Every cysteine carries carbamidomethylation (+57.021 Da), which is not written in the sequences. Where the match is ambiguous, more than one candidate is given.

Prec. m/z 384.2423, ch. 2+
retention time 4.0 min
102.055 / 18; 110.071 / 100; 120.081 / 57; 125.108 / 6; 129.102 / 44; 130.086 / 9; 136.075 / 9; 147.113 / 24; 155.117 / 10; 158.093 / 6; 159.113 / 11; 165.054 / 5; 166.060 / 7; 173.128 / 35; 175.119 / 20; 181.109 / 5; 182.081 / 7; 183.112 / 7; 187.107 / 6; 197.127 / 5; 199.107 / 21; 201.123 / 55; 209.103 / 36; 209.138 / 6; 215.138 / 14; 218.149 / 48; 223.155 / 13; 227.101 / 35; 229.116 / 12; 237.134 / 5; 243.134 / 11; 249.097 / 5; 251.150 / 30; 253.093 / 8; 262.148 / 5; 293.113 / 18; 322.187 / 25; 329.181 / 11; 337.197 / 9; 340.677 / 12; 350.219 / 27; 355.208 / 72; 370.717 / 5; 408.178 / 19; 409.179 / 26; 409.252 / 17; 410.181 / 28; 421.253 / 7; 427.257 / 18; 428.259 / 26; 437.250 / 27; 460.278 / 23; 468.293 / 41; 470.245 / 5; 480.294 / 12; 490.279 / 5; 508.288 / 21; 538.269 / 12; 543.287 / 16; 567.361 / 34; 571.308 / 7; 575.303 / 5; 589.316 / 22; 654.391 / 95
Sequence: LSVLHAK
Confidence: 0.99
Modifications: none | Elemental formula: C35H62N10O9 | Monoisotopic mass: 766.4701 Da | Error: -0.1 ppm | Cleavages seen: 6 of 6 | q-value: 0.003
Assignments:
110.071 → imm(H)
129.102 → y1-H2O
130.086 → y1-NH3
147.113 → y1
173.128 → a2
183.112 → b2-H2O
201.123 → b2
218.149 → y2
322.187 → int(LHA)
337.197 → y3-H2O
350.219 → int(VLH)
355.208 → y3
421.253 → int(VLHA)
437.250 → int(SVLH)
468.293 → y4
567.361 → y5
654.391 → y6

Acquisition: Recorded for this sample: material: cells. The protein sample was treated with trypsin for digestion. MS used: Orbitrap Fusion Lumos.